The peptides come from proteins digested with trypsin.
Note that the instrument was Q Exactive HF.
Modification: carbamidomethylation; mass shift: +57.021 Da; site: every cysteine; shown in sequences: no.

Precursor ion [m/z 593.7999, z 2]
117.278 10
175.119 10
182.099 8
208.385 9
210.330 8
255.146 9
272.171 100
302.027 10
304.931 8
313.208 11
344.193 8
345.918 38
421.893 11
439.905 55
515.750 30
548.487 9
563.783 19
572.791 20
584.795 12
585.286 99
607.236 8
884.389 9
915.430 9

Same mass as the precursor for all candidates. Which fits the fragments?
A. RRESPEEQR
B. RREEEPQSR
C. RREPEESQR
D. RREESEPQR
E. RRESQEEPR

E = RRESQEEPR.

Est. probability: 95%
Matched peaks: 175.119 y1 | 255.146 y2-NH3 | 272.171 y2 | 313.208 b2 | 515.750 y8(2+) | 584.795 parent-H2O(2+) | 585.286 parent-NH3(2+) | 915.430 b7